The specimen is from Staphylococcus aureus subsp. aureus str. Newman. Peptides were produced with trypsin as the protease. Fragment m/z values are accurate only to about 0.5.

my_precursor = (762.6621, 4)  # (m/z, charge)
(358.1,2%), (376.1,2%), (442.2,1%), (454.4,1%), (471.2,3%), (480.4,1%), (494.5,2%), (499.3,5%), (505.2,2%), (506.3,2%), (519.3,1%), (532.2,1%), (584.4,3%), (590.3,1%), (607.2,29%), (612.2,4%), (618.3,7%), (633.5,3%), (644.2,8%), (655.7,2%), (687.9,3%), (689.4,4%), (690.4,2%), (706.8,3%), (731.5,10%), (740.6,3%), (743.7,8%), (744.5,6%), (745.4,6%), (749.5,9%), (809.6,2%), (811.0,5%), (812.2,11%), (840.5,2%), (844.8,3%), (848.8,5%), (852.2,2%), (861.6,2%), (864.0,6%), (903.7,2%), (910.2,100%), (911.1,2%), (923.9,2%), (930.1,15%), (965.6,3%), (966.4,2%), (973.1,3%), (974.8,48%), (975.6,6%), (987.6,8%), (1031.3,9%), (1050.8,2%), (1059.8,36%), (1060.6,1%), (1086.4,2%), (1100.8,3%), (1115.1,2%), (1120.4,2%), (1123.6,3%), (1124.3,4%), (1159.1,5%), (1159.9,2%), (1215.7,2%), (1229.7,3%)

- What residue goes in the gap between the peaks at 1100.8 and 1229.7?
  The spacing of 128.9 matches glutamate (E), whose residue mass is 129.0.

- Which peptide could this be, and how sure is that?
  IFDELIAQGIEPVVTLSHFEMPLHLAK (firm, 99%)

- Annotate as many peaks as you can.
  376.1 [b3]; 607.2 [y16^3]; 618.3 [b5]; 644.2 [y17-H2O^3]; 731.5 [b6]; 749.5 [y20^3]; 812.2 [y14^2]; 910.2 [y16^2]; 930.1 [y25^3]; 974.8 [y17^2]; 987.6 [b9]; 1031.3 [y18^2]; 1059.8 [y19^2]; 1100.8 [b10]; 1123.6 [y20^2]; 1159.1 [y21^2]; 1229.7 [b11]

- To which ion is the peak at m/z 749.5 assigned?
  m/z 749.5 is y20^3: the last 20 residues (QGIEPVVTLSHFEMPLHLAK), charge 3+.

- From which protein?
  6-phospho-beta-glucosidase (bglA, A0A0H3KAA4), residues 113 to 139.